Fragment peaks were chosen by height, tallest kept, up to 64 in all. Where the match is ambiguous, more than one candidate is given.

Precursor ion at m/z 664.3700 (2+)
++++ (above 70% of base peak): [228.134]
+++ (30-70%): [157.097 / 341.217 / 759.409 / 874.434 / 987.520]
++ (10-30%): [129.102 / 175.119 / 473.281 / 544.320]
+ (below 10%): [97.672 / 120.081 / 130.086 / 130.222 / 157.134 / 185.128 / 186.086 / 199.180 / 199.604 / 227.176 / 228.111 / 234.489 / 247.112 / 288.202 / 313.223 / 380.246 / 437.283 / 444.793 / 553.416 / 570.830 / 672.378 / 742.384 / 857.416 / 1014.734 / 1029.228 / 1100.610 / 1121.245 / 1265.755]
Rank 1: [Carbamyl]-LAILDSQAGQIR
How sure: 99%
Could also be: none in contention
Modifications: carbamylation on the N-terminus | Formula: C56H98N18O19 | Mass error: -0.1 ppm | Backbone bonds with an ion: 10 of 11 | Organism: Homo sapiens | Neutral mass: 1326.725 Da | Residues the ladder does not order: G9-Q10
Peaks accounted for:
129.10 → a1
157.10 → b1
157.13 → int. AI-CO
175.12 → y1
185.13 → int. AI
186.09 → int. GQ
199.18 → int. IL-CO
227.18 → int. IL
228.13 → b2
288.20 → y2
313.22 → a3
341.22 → b3
473.28 → y4
544.32 → y5
672.38 → y6
742.38 → y7-NH3
759.41 → y7
857.42 → y8-NH3
874.43 → y8
987.52 → y9
1100.61 → y10

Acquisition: organism=Homo sapiens. Experimental condition: material: lung tissue; clinical group: lung squamous cell carcinoma tumor; method: label-free LC-MS/MS, Q Exactive, basic reversed-phase fractionation; fraction: bRPLC fraction 09. Digestion protease: trypsin. MS/MS fragmentation: HCD.